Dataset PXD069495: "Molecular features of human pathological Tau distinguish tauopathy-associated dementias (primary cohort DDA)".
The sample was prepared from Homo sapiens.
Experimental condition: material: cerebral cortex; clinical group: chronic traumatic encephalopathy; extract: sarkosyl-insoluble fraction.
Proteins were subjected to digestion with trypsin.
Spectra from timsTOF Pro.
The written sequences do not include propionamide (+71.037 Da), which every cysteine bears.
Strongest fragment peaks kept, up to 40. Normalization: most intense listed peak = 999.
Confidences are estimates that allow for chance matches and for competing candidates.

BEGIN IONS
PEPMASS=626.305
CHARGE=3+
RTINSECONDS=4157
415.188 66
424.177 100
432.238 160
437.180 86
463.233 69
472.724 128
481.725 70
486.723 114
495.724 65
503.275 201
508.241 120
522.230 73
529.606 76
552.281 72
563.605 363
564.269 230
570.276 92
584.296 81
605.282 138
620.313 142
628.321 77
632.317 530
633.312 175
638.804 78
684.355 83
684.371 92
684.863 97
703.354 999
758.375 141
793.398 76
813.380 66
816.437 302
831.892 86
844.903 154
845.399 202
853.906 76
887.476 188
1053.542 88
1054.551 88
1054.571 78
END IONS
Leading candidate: AVCM[Oxidation]LSNT[Dehydrated]TAIAEAWAR, probability 0.35; AVCM[Oxidation]LSNTT[Dehydrated]AIAEAWAR, probability 0.35; AVCM[Oxidation]LS[Dehydrated]NTTAIAEAWAR, probability 0.20
Same sequence; the site is what is uncertain.
Measured neutral mass: 1875.893 Da
Assigned peaks under the best match: 703.35 -> y6, 632.32 -> y5, 816.44 -> y7, 845.40 -> y15-NH3++, 503.28 -> y4, 887.48 -> y8, 432.24 -> y3, 844.90 -> y15-H2O++, 758.38 -> y14-NH3++, 605.28 -> b5, 1053.54 -> y10-H2O, 1054.55 -> y10-H2O M+1, 684.36 -> y13-H2O++, 584.30 -> y11-H2O++, 853.91 -> y15++